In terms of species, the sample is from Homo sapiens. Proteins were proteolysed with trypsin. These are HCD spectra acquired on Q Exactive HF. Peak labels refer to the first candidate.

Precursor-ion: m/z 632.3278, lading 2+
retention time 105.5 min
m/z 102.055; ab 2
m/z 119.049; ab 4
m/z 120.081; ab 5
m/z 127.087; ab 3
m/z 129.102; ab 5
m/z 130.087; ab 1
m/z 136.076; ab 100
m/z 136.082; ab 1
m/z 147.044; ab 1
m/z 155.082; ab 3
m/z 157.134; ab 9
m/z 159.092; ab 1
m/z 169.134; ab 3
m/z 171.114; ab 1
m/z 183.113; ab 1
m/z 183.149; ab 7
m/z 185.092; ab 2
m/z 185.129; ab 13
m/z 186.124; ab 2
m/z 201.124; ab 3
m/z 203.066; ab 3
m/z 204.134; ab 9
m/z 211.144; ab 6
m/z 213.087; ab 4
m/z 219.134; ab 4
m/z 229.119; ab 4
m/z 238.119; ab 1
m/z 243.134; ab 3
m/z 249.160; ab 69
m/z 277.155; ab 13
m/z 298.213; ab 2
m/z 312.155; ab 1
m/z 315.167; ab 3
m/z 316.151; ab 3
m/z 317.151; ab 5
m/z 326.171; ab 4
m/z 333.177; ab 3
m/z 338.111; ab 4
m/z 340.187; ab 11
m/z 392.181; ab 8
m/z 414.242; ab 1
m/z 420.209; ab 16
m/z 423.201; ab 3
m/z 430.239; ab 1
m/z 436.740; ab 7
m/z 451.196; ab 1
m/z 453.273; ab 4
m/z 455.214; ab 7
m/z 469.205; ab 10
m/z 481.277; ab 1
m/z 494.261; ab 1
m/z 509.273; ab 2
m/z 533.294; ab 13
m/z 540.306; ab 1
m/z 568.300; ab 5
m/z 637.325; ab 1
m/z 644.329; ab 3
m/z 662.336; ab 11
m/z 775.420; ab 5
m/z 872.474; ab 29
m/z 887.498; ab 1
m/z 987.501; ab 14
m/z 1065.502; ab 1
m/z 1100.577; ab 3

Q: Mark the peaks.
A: 204.134 -> y2 | 333.177 -> y3 | 420.209 -> y4 | 533.294 -> y5 | 662.336 -> y6 | 775.420 -> y7 | 872.474 -> y8 | 436.740 -> y8 2+ | 987.501 -> y9 | 1100.577 -> y10 | 277.155 -> b2 | 392.181 -> b3 | 129.102 -> y1-H2O | 130.087 -> y1-NH3 | 186.124 -> y2-H2O | 315.167 -> y3-H2O | 316.151 -> y3-NH3 | 644.329 -> y6-H2O | 249.160 -> a2 | 183.113 -> internal LS-H2O | 183.149 -> internal PL-CO | 185.092 -> internal DP-CO | 201.124 -> internal LS | 211.144 -> internal PL | 213.087 -> internal DP | 229.119 -> internal LD | 243.134 -> internal LE | 326.171 -> internal LDP | 340.187 -> internal PLE | 453.273 -> internal PLEL | 455.214 -> internal DPLE | 540.306 -> internal PLELS | 102.055 -> immonium E | 136.076 -> immonium Y

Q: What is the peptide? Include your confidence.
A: YLDPLELSEGK (confidence 99%)

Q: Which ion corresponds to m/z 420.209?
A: m/z 420.209 = y4; the last 4 residues (SEGK), charge 1+.

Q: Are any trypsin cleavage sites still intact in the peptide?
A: None present.

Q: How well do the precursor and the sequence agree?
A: By calculation the m/z is 632.3270, which means an error of +1.3 ppm.

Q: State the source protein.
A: Basal cell adhesion molecule (BCAM, P50895), residues 360 to 370.